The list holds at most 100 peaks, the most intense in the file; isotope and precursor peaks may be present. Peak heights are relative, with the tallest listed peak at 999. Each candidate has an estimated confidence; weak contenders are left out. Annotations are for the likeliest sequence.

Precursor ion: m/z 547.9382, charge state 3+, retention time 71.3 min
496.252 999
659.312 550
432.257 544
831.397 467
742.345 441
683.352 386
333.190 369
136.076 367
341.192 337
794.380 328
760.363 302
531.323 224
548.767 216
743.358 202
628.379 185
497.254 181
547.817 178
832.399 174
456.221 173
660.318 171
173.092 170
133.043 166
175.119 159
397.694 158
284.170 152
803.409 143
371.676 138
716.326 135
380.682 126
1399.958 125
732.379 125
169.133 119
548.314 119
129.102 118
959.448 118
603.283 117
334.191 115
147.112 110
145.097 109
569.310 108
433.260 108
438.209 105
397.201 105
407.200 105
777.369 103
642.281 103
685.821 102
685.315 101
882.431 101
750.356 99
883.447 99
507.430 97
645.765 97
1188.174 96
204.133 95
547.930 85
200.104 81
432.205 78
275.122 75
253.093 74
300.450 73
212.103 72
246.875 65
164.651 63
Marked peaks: 147.112 y1; 204.133 y2; 341.192 y3; 456.221 y4; 569.310 y5; 683.352 y6; 882.431 y8; 284.170 b2; 496.252 b4; 659.312 b5; 760.363 b6; 380.682 b6(2+); 831.397 b7; 959.448 b8; 129.102 y1-H2O; 438.209 y4-H2O; 794.380 y7-NH3; 397.201 y7-H2O(2+); 397.694 y7-NH3(2+); 642.281 b5-NH3; 742.345 b6-H2O; 371.676 b6-H2O(2+); 407.200 b7-H2O(2+); 145.097 int TA-CO; 173.092 int TA; 200.104 int AQ; 253.093 int DH; 136.076 imm(Y); 497.254 b4 isotope; 660.318 b5 isotope; 832.399 b7 isotope
Sequences that fit:
* (fo)-VRPDYTAQNLDHGK: 90%
Modifications: formylation on the N-terminus
Theoretical neutral mass: 1640.7907 Da
Precursor error: +1.3 ppm
Share of listed intensity explained: 60%
Bond coverage: 11 of 13
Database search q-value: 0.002
From protein: Small ribosomal subunit protein mS34 (MRPS34, P82930)
Stretches of unproven order: V1-R2, P3-D4

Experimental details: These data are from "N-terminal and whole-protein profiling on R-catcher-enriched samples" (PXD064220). Organism of origin: Homo sapiens. The peptides come from proteins digested with trypsin. Spectra from Q Exactive, fragmentation method HCD.